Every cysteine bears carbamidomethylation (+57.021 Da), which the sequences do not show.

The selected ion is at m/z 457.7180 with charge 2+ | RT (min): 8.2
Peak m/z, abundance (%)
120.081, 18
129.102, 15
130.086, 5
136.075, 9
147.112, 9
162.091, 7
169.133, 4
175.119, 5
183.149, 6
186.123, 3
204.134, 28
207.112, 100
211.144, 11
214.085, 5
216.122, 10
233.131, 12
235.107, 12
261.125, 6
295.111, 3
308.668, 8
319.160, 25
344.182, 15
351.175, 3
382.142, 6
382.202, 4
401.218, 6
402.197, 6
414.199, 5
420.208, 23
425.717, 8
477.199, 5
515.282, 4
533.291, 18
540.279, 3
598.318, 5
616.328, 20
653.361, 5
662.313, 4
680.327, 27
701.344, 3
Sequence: SFM(ox)ITDGK
Est. probability: 0.99
Calculated mass: 913.4215 Da
Bonds covered: 7 of 7
Neutral mass: 913.421 Da
Order taken from the database: none
Labelled peaks: 120.081 -> F immonium, 129.102 -> y1-18, 130.086 -> y1-17, 147.112 -> y1, 186.123 -> y2-18, 204.134 -> y2, 207.112 -> a2, 233.131 -> internal M(ox)I-28, 235.107 -> b2, 261.125 -> internal M(ox)I, 295.111 -> internal FM(ox), 319.160 -> y3, 382.142 -> b3, 382.202 -> y7-64^2+, 402.197 -> y4-18, 414.199 -> y7^2+, 420.208 -> y4, 425.717 -> parent-64^2+, 477.199 -> internal M(ox)ITD, 515.282 -> y5-18, 533.291 -> y5, 616.328 -> y6-64, 662.313 -> y6-18, 680.327 -> y6

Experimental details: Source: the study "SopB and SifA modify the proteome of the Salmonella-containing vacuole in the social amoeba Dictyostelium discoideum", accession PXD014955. The study covers Dictyostelium discoideum and Salmonella enterica subsp. enterica serovar Typhimurium str. 14028S. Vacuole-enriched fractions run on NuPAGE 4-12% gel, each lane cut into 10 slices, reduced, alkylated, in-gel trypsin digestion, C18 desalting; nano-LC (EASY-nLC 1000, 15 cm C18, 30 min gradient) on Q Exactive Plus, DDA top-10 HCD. The sample: fraction: gel slice 3. Proteins were proteolysed with trypsin. Fragmentation method: HCD.